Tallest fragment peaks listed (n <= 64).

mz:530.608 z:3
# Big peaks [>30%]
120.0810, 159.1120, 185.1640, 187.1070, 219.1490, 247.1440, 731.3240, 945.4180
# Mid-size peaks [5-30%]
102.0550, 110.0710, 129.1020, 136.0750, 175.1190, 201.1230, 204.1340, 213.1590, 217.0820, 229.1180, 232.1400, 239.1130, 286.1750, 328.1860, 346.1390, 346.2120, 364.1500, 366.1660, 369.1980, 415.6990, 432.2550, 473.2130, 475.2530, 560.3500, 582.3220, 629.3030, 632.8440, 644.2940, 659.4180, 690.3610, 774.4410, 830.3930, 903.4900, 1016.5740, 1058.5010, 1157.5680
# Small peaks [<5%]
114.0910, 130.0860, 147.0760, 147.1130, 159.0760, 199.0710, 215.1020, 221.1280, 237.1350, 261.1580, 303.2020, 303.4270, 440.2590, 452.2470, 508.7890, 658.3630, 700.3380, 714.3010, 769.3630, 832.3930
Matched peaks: 159.1120 (a2) | 187.1070 (b2) | 731.3240 (y7) | 219.1490 (int. VF-CO) | 120.0810 (imm(F)) | 247.1440 (int. VF) | 945.4180 (y9) | 185.1640 (int. VI-CO) | 1058.5010 (y10) | 644.2940 (y6) | 830.3930 (y8) | 110.0710 (imm(H)) | 213.1590 (int. VI) | 328.1860 (int. VID) | 286.1750 (b3) | 229.1180 (int. ID) | 175.1190 (y1) | 232.1400 (y2) | 1157.5680 (y11) | 346.2120 (int. VVF) | 201.1230 (int. ID-CO) | 366.1660 (y7 2+) | 473.2130 (y9 2+) | 369.1980 (y3) | 415.6990 (y8 2+) | 475.2530 (int. FVID) | 215.1020 (int. DV) | 714.3010 (y7-NH3)
Plausible peptides:
#1 SVVFVIDVSGSMHGR | 99%
Modified residues: none; Elemental formula: C69H112N20O21S; Monoisotopic mass: 1588.8032 Da; Matched intensity: 75%; Cleavages seen: 11 of 14; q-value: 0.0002; Precursor neutral mass: 1588.802 Da
Likely co-fragmented peptide: HTFSGVASVESSSGEAFHVGK, charge 4, m/z 530.76; its peaks: 147.1130 (y1) | 204.1340 (y2) | 239.1130 (b2) | 303.2020 (y3) | 440.2590 (y4) | 629.3030 (b6) | 658.3630 (y6) | 700.3380 (b7)

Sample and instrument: Proteolytic enzyme: trypsin. Which instrument? Q Exactive HF-X.